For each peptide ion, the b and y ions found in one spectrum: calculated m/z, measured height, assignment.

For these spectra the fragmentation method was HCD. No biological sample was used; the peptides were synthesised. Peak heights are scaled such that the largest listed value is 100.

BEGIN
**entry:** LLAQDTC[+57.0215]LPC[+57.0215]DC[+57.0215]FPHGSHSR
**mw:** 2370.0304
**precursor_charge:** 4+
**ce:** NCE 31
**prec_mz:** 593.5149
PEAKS
175.119, 5 "y1" / 227.175, 10 "b2" / 262.151, 3 "y2" / 298.213, 2 "b3" / 340.665, 1 "y6^2+" / 389.191, 4 "y7^2+" / 399.210, 4 "y3" / 426.271, 2 "b4" /
486.200, 40 "y12^3+" / 541.298, 6 "b5" / 542.741, 7 "y9^2+" / 543.263, 18 "y5" / 600.254, 11 "y10^2+" / 642.346, 4 "b6" / 680.269, 22 "y11^2+" / 728.796, 100 "y12^2+" /
777.375, 41 "y7" / 785.338, 10 "y13^2+" / 802.376, 12 "b7" / 924.443, 8 "y8" / 1084.474, 5 "y9" / 1199.501, 6 "y10" / 1359.532, 1 "y11" / 1456.584, 1 "y12"
END

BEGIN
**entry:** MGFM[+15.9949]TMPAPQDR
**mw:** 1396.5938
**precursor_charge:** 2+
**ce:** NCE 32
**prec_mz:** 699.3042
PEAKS
175.119, 10 "y1" / 189.069, 4 "b2" / 290.146, 1 "y2" / 336.138, 12 "b3" / 342.177, 1 "y6^2+" / 407.697, 1 "y7^2+" / 418.204, 1 "y3" / 483.173, 4 "b4" /
515.257, 15 "y4" / 584.221, 2 "b5" / 586.294, 4 "y5" / 683.347, 100 "y6" / 715.261, 1 "b6" / 814.388, 16 "y7" / 883.351, 1 "b8" / 915.435, 23 "y8" /
1062.471, 3 "y9" / 1266.561, 1 "y11"
END

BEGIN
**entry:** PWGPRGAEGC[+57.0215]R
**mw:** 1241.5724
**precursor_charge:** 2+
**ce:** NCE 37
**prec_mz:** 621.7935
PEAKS
175.119, 100 "y1" / 284.139, 32 "b2" / 341.161, 8 "b3" / 392.171, 40 "y3" / 480.227, 27 "y9^2+" / 573.267, 9 "y10^2+" / 592.251, 8 "y5" / 649.272, 48 "y6" /
851.416, 24 "b8" / 908.437, 6 "b9"
END

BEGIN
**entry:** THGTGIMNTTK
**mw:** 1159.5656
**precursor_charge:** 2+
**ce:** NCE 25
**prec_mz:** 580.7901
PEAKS
147.113, 13 "y1" / 239.114, 72 "b2" / 248.160, 6 "y2" / 296.135, 7 "b3" / 397.183, 3 "b4" / 463.251, 2 "y4" / 530.266, 28 "y10^2+" / 567.289, 3 "b6" /
594.292, 6 "y5" / 764.397, 9 "y7" / 865.445, 11 "y8" / 922.466, 100 "y9" / 1014.467, 3 "b10"
END

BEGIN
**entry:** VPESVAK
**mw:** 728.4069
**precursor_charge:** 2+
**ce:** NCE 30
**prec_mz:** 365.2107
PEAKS
147.113, 20 "y1" / 197.128, 5 "b2" / 218.150, 13 "y2" / 315.676, 100 "y6^2+" / 317.218, 4 "y3" / 326.171, 1 "b3" / 404.250, 24 "y4" / 413.203, 9 "b4" /
533.293, 35 "y5" / 630.346, 52 "y6"
END

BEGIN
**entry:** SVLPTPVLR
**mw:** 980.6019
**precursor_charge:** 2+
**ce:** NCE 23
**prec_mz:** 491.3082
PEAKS
175.119, 1 "y1" / 187.108, 38 "b2" / 242.666, 1 "y4^2+" / 288.203, 1 "y2" / 293.190, 1 "y5^2+" / 300.192, 27 "b3" / 341.716, 45 "y6^2+" / 397.245, 1 "b4" /
398.258, 58 "y7^2+" / 484.324, 8 "y4" / 498.292, 1 "b5" / 585.372, 3 "y5" / 595.345, 1 "b6" / 682.425, 100 "y6" / 795.509, 16 "y7"
END

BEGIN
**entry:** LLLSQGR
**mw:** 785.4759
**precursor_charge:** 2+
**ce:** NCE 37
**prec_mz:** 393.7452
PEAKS
175.119, 17 "y1" / 227.175, 18 "b2" / 232.140, 6 "y2" / 360.199, 8 "y3" / 447.231, 58 "y4" / 560.315, 100 "y5" / 673.399, 23 "y6"
END

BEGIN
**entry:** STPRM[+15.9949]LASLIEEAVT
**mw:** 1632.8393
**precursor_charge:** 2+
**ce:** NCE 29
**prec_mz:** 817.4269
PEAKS
120.066, 5 "y1" / 189.087, 11 "b2" / 219.134, 26 "y2" / 290.171, 3 "y3" / 387.202, 3 "b7^2+" / 419.214, 4 "y4" / 430.718, 7 "b8^2+" / 442.241, 2 "b4" /
487.260, 52 "b9^2+" / 543.802, 57 "b10^2+" / 548.256, 3 "y5" / 589.276, 3 "b5" / 608.324, 99 "b11^2+" / 661.340, 1 "y6" / 672.845, 100 "b12^2+" / 702.360, 12 "b6" /
708.364, 37 "b13^2+" / 757.898, 5 "b14^2+" / 773.397, 31 "b7" / 860.429, 19 "b8" / 973.514, 70 "b9" / 1086.598, 60 "b10" / 1215.640, 19 "b11" / 1344.683, 11 "b12" /
1415.720, 25 "b13" / 1445.767, 1 "y13" / 1514.788, 1 "b14"
END

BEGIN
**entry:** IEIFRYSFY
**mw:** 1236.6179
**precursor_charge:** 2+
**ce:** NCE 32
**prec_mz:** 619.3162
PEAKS
182.081, 21 "y1" / 243.134, 52 "b2" / 329.150, 9 "y2" / 356.218, 3 "b3" / 455.245, 1 "b7^2+" / 659.388, 6 "b5" / 735.346, 9 "y5" / 822.451, 3 "b6" /
882.414, 44 "y6" / 909.483, 17 "b7" / 995.499, 100 "y7" / 1056.551, 12 "b8" / 1124.541, 36 "y8"
END